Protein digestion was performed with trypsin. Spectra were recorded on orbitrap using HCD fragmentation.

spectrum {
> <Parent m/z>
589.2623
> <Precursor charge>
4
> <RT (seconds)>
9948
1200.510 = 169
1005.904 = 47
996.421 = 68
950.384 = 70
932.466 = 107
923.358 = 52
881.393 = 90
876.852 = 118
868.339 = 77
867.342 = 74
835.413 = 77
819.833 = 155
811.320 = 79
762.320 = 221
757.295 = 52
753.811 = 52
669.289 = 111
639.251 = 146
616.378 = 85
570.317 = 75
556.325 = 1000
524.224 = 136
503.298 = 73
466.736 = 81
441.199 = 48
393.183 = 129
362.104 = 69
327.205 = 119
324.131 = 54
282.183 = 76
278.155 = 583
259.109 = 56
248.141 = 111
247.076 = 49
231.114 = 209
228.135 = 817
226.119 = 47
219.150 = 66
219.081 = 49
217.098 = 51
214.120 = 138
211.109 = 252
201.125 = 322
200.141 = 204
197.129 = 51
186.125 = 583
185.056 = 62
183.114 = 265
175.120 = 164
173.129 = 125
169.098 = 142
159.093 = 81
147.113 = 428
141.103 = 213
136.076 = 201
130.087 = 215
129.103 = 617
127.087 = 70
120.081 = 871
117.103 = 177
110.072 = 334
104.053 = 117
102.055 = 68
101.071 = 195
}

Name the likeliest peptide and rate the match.
INVQFNN[+0.9840]GEHGFDNKDMDMK, 0.98

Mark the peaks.
101.071	immonium Q
102.055	immonium E
104.053	immonium M
110.072	immonium H
120.081	immonium F
129.103	y1-H2O
130.087	y1-NH3
147.113	y1
186.125	internal-NV-CO
200.141	a2
211.109	b2-NH3
214.120	internal-NV
219.081	internal-DM-CO
228.135	b2
247.076	internal-DM
278.155	y2
324.131	internal-GEH
327.205	b3
362.104	internal-DMD
393.183	y3
441.199	y7^2
524.224	y4
639.251	y5
669.289	y11^2
753.811	y13-NH3^2
762.320	y13^2
811.320	y14-NH3^2
819.833	y14^2
868.339	y15-NH3^2
876.852	y15^2
881.393	y7
950.384	y16^2
996.421	y8
1005.904	y17-NH3^2
1200.510	y10

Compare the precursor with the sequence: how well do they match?
With a calculated m/z of 589.2599, the error comes to +4.1 ppm.

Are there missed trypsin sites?
Yes; the enzyme missed 1, after K15.